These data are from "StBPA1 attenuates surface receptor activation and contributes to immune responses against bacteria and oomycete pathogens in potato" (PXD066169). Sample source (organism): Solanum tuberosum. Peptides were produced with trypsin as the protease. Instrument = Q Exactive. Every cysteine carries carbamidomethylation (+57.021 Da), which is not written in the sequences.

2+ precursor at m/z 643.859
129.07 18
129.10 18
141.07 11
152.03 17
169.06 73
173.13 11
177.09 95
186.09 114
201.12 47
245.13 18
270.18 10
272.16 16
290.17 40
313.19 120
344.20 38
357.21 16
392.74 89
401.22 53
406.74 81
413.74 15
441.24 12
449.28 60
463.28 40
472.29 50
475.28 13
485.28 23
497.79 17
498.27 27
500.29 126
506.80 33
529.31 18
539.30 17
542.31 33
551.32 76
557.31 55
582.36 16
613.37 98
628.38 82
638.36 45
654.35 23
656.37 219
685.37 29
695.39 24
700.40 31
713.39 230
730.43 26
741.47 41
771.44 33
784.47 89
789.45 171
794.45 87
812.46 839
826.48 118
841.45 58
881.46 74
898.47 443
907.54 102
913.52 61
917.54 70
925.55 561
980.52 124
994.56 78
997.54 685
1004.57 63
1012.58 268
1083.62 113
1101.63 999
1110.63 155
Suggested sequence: GQPSKPFVGVLSA, 99%
PTMs: none
Share of listed intensity explained: 57%
Bond coverage: 8 of 12
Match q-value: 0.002
Neutral mass: 1285.703 Da
Termini: one end was not made by the enzyme
Labelled peaks: b2-NH3 = 169.06, int(LS-CO) = 173.13, y2 = 177.09, b2 = 186.09, int(LS) = 201.12, int(PF) = 245.13, int(GVL) = 270.18, y3-H2O = 272.16, y3 = 290.17, int(PSK) = 313.19, int(PFV) = 344.20, int(PFVG) = 401.22, int(QPSK) = 441.24, int(KPFV) = 472.29, b5 = 498.27, int(PFVGV) = 500.29, y11-H2O++ = 542.31, y11++ = 551.32, int(PSKPF) = 557.31, int(PFVGVL) = 613.37, int(PSKPFV) = 656.37, y8-H2O = 771.44, y8 = 789.45, b8 = 841.45, b9-NH3 = 881.46, b9 = 898.47, y9 = 917.54, b10-NH3 = 980.52, b10 = 997.54, y10 = 1004.57, y11-H2O = 1083.62, y11 = 1101.63, b11 = 1110.63